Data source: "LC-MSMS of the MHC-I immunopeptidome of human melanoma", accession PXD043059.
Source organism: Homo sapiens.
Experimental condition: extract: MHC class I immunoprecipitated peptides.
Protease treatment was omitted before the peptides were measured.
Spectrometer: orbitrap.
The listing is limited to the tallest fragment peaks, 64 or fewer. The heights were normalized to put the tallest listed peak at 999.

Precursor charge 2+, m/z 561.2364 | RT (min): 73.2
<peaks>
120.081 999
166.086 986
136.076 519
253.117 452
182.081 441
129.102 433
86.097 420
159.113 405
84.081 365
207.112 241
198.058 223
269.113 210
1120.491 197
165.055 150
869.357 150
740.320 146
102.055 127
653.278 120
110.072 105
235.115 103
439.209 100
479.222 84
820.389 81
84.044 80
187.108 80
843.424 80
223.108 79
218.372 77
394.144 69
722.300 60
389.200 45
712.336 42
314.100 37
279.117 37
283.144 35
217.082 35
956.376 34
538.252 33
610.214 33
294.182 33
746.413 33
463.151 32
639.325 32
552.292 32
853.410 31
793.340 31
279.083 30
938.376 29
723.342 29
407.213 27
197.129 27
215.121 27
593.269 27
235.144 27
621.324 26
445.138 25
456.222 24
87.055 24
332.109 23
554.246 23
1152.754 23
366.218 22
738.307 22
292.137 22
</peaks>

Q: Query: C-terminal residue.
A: Phenylalanine, symbol F.

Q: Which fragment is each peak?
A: y1 (166.086) | y2 (253.117) | b3 (407.213) | b4 (538.252) | b5 (653.278) | b6 (740.320) | b7 (869.357) | b8 (956.376) | b3-H2O (389.200) | b6-H2O (722.300) | b8-H2O (938.376) | internal-DSE-H2O (314.100) | internal-DSE (332.109) | internal-FMD (394.144) | internal-MDSE (463.151) | Imm-E-H2O (84.044) | Imm-K-NH3 (84.081) | Imm-E (102.055) | Imm-F (120.081)

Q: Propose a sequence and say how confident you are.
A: KMFMDSESF, 0.99

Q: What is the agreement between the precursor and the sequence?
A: We calculate m/z 561.2357, so the error is +1.2 ppm.

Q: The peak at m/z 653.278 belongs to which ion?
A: The peak at m/z 653.278 comes from b5, that is, the first 5 residues (KMFMD), charge 1+.

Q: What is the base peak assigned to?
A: That's Imm-F at m/z 120.081, in other words the immonium ion of phenylalanine.